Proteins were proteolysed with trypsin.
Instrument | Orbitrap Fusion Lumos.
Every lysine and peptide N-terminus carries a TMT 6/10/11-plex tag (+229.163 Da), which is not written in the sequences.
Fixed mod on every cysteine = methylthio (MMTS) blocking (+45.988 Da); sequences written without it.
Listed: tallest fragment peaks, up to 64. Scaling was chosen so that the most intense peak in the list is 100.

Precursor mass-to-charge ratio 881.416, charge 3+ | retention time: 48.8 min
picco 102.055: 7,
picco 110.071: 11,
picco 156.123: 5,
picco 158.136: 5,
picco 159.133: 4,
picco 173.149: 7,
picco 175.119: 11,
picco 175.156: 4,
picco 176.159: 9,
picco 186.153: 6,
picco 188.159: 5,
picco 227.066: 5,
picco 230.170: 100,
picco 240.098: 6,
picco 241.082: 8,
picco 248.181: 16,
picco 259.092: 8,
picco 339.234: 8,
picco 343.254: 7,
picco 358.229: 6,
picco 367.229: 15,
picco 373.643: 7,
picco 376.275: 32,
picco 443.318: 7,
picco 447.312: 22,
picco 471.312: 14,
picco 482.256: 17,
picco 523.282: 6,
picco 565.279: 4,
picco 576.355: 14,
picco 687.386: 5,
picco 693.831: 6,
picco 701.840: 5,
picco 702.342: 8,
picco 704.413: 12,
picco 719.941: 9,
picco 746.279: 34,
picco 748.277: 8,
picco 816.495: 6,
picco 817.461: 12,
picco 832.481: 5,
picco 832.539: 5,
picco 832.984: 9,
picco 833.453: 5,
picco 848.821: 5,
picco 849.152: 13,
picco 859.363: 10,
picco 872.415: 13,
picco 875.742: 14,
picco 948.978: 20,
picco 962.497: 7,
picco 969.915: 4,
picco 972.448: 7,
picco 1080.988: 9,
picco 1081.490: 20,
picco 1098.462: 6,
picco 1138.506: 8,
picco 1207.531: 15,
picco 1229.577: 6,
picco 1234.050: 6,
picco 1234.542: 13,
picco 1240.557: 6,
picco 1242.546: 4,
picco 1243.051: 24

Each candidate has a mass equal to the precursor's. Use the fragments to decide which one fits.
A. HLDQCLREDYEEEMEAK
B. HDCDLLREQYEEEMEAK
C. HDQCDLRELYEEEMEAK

Result: B, HDCDLLREQYEEEMEAK. Tally of matched b and y ions: 6 for A, 13 for B and 8 for C.

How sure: high, 99%
Fragment matches:
tag ion: 230.170
b4: 746.279
y1: 376.275
y2: 447.312
y13 2+: 948.978
y15 2+ M+1: 1081.490
b2: 482.256
b1: 367.229
p-NH3 3+: 875.742
y3: 576.355
immonium H: 110.071
b5: 859.363
y15 2+: 1080.988
y16 2+: 1138.506
a1: 339.234
b6: 972.448
immonium E: 102.055
b4 2+: 373.643
b15 2+: 1098.462
b8-NH3: 1240.557